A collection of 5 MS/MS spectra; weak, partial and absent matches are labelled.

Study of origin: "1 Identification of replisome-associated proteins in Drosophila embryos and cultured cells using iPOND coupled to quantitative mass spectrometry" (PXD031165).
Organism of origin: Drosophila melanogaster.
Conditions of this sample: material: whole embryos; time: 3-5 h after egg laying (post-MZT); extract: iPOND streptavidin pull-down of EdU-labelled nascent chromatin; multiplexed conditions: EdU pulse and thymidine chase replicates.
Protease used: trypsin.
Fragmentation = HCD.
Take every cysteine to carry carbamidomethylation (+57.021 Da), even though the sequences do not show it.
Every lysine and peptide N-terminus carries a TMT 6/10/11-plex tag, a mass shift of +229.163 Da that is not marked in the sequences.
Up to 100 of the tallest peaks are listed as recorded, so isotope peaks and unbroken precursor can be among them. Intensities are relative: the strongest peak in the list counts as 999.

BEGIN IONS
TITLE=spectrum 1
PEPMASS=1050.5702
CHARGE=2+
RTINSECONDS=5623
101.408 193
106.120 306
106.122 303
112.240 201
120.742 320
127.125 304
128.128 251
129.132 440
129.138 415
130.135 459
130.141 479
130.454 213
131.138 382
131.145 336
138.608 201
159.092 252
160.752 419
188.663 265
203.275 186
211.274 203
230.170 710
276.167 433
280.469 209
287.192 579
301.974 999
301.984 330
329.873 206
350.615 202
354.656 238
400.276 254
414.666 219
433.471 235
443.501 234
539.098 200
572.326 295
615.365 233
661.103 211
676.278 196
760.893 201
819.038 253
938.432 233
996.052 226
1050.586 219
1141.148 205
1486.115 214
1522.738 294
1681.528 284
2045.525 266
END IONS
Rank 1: GIGDALGVDWQGLIAETR
Assignment confidence: low
Matched peaks: reporter ion (127.13); reporter ion (128.13); reporter ion (129.13); reporter ion (129.14); reporter ion (130.14); reporter ion (130.14); reporter ion (131.14); reporter ion (131.15); imm W (159.09); intact tag (230.17); y2 (276.17); b1 (287.19); b2 (400.28); b4 (572.33)

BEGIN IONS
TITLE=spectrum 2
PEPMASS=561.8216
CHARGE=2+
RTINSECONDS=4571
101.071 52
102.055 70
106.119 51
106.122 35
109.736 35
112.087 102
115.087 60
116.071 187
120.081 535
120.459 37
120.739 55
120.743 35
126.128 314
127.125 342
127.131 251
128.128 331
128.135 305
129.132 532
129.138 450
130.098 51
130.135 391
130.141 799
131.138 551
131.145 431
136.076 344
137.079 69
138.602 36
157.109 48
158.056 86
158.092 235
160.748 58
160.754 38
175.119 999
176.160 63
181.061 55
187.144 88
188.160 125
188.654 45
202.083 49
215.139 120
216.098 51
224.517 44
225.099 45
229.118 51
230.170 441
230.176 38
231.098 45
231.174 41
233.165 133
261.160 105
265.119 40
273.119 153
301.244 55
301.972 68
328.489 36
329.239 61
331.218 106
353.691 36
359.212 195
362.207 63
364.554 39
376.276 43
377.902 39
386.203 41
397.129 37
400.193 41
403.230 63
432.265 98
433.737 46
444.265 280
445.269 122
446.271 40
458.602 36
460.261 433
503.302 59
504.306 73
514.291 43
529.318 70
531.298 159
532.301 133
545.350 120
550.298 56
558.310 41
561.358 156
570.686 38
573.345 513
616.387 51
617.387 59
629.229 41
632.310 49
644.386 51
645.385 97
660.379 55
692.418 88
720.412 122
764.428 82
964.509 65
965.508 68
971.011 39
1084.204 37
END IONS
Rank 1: ETLFLDR
Assignment confidence: high
Elemental formula: C48[13C]4H84N11[15N]O15
Mass error: +0.3 ppm
Explained intensity: 70%
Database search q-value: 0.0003
Order not fixed by the main ion series: L5-D6
Matched peaks: imm E (102.06); imm R-NH3 (112.09); imm F (120.08); reporter ion (126.13); reporter ion (127.13); reporter ion (127.13); reporter ion (128.13); reporter ion (128.14); reporter ion (129.13); reporter ion (129.14); reporter ion (130.14); reporter ion (130.14); reporter ion (131.14); reporter ion (131.15); y1-H2O (157.11); y1-NH3 (158.09); y1 (175.12); internal-TL-CO (187.14); internal-TL (215.14); internal-LD (229.12); intact tag (230.17); intact tag 13C (231.17); internal-LF-CO (233.17); internal-LF (261.16); y2-NH3 (273.12); a1 (331.22); b1 (359.21); internal-TLF (362.21); y3-NH3 (386.20); y3 (403.23); a2 (432.27); b2 (460.26); a3 (545.35); y4 (550.30); b3 (573.35); a4 (692.42); b4 (720.41); y6 (764.43)

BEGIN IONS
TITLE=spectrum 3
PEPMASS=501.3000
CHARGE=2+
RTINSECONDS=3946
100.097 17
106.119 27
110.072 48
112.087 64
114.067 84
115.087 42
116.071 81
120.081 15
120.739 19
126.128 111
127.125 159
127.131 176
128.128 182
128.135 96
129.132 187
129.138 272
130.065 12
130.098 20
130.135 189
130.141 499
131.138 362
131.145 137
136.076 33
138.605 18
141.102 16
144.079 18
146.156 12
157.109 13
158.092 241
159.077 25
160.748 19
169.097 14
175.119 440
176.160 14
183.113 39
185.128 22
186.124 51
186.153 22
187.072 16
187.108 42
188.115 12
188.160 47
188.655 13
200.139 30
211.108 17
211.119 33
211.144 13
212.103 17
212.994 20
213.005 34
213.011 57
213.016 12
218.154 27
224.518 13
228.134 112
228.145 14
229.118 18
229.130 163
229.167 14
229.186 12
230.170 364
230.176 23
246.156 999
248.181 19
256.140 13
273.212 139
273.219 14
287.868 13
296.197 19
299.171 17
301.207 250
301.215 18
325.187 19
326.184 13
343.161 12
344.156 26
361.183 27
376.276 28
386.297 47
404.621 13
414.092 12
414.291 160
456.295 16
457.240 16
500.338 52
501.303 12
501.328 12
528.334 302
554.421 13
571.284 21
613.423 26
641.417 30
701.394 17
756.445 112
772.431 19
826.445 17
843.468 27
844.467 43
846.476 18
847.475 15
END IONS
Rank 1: ALNLDAR
Assignment confidence: moderate
Matched peaks: imm R-NH3 (112.09); reporter ion (126.13); reporter ion (127.13); reporter ion (127.13); reporter ion (128.13); reporter ion (128.14); reporter ion (129.13); reporter ion (129.14); reporter ion (130.14); reporter ion (130.14); reporter ion (131.14); reporter ion (131.15); y1-H2O (157.11); y1-NH3 (158.09); internal-DA-CO (159.08); y1 (175.12); internal-DA (187.07); internal-LN-CO (200.14); internal-LN (228.13); y2-H2O (228.15); internal-LD (229.12); y2-NH3 (229.13); intact tag (230.17); y2 (246.16); a1 (273.21); b1 (301.21); internal-NLD (343.16); y3-NH3 (344.16); y3 (361.18); a2 (386.30); b2 (414.29); y4-NH3 (457.24); parent++ (501.30); b3 (528.33); y5-NH3 (571.28); a4 (613.42); b4 (641.42); y6 (701.39); b5 (756.45)

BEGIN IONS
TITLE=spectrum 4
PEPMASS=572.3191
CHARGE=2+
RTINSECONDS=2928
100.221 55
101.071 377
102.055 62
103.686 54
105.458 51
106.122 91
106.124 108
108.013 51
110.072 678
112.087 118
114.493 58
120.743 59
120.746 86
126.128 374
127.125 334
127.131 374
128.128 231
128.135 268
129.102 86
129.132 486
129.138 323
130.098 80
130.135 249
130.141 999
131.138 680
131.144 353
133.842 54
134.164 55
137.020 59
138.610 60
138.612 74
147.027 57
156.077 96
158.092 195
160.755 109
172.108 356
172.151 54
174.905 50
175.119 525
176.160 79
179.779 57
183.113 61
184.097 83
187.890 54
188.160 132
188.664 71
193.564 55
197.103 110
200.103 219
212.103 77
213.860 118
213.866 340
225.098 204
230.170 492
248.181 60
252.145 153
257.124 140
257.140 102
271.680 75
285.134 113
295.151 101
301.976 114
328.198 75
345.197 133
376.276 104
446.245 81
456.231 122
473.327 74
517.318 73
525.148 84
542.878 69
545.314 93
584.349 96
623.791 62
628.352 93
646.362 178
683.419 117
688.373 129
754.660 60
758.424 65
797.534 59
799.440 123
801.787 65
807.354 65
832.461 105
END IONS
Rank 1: DTVTVSHR
Assignment confidence: very high
Elemental formula: C45[13C]4H83N14[15N]O16
Mass error: -0.9 ppm
Explained intensity: 56%
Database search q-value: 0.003
Order not fixed by the main ion series: V5-S6
Matched peaks: imm H (110.07); imm R-NH3 (112.09); reporter ion (126.13); reporter ion (127.13); reporter ion (127.13); reporter ion (128.13); reporter ion (128.14); reporter ion (129.13); reporter ion (129.14); reporter ion (130.14); reporter ion (130.14); reporter ion (131.14); reporter ion (131.14); y1-NH3 (158.09); y1 (175.12); intact tag (230.17); y2-NH3 (295.15); b1 (345.20); b2 (446.25); a3 (517.32); b3 (545.31); b4-H2O (628.35); b4 (646.36); y7 (799.44); b6 (832.46)

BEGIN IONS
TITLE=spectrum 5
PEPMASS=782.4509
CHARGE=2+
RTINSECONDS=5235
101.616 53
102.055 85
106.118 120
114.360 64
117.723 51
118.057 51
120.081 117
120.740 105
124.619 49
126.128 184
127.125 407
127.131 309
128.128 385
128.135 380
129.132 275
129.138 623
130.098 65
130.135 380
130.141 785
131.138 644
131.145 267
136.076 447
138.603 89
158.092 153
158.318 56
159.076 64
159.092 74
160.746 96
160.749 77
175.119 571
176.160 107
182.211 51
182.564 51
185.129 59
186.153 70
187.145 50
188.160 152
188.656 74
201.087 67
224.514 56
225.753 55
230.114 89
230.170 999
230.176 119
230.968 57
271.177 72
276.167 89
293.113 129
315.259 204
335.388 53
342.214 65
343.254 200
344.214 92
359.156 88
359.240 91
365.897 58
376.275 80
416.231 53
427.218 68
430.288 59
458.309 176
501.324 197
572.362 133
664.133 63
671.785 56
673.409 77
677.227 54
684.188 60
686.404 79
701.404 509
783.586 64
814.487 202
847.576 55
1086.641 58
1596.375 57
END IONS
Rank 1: LSAAEIYEVALR
Assignment confidence: very high
Elemental formula: C68[13C]4H119N16[15N]O21
Mass error: +0.1 ppm
Explained intensity: 76%
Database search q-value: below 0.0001
Order not fixed by the main ion series: Y7-E8, A10-L11
Matched peaks: imm E (102.06); reporter ion (126.13); reporter ion (127.13); reporter ion (127.13); reporter ion (128.13); reporter ion (128.14); reporter ion (129.13); reporter ion (129.14); reporter ion (130.14); reporter ion (130.14); reporter ion (131.14); reporter ion (131.15); imm Y (136.08); y1-NH3 (158.09); internal-SA (159.08); y1 (175.12); internal-AL (185.13); internal-AE (201.09); internal-SAA (230.11); intact tag (230.17); y2-NH3 (271.18); internal-YE (293.11); a1 (315.26); y3-NH3 (342.21); b1 (343.25); internal-SAAE (359.16); y3 (359.24); b2 (430.29); y4 (458.31); b3 (501.32); b4 (572.36); a5 (673.41); b5 (701.40); b6 (814.49)